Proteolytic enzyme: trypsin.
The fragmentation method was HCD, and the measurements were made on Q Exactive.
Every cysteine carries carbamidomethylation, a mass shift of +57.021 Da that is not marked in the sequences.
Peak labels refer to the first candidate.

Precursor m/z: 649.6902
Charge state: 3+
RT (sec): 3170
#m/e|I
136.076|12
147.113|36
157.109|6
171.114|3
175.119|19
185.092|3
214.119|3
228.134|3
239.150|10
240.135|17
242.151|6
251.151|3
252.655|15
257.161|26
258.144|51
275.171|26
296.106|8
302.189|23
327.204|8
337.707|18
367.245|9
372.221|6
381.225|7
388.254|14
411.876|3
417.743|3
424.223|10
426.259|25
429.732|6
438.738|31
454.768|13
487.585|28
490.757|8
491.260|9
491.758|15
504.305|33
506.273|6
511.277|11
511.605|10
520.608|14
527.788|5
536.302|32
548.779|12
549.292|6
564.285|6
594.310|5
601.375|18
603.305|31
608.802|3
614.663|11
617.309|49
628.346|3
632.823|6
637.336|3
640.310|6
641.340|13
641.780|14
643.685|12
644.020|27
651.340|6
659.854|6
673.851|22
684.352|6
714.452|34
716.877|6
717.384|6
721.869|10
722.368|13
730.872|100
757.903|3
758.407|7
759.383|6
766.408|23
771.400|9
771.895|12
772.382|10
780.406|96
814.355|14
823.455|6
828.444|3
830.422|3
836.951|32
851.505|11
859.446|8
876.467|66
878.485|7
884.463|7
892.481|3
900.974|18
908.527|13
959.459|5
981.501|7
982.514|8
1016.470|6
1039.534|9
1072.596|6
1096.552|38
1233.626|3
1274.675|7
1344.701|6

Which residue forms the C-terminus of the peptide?
K (lysine).

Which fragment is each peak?
y1 +K = 147.113, y2 +Q = 275.171, y3 +I = 388.254, y6 +LNV = 714.452, y7 +H = 851.505, y7^2+ = 426.259, y8 +G = 908.527, y8^2+ = 454.768, y9^2+ +Y = 536.302, y11^2+ +SD = 637.336, y12 +A = 1344.701, b3 +RPI = 367.245, b4 +H = 504.305, b4^2+ = 252.655, b5^2+ +V = 302.189, b6^2+ +A = 337.707, b7^2+ +S = 381.225, b8 +D = 876.467, b8^2+ = 438.738, b9 +Y = 1039.534, b10 +G = 1096.552, b10^2+ = 548.779, b11 +H = 1233.626, b11^2+ = 617.309, b12^2+ +L = 673.851, b13^2+ +N = 730.872, b14^2+ +V = 780.406, b15^2+ +I = 836.951, b16^2+ +Q = 900.974, y2-18 = 257.161, y2-17 = 258.144, y7-17^2+ = 417.743, y9-17^2+ = 527.788, b3-18^2+ = 175.119, b7-18^2+ = 372.221, b8-17 = 859.446, b8-18^2+ = 429.732, b11-17^2+ = 608.802, b13-18^2+ = 721.869, b13-17^2+ = 722.368, b14-18^2+ = 771.400, b14-17^2+ = 771.895, b15-17^2+ = 828.444, p-18^3+ = 643.685, p-17^3+ = 644.020, internal VA = 171.114, internal NV = 214.119, internal LN = 228.134, internal IQ = 242.151, internal IH = 251.151, internal LNV = 327.204, Imm-Y = 136.076

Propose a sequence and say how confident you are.
RPIHVASDYGHLNVIQK
Confidence in the match: confident
Other possibilities: none in contention

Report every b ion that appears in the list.
b3, b4, b5, b6, b7, b8, b9, b10, b11, b12, b13, b14, b15 and b16.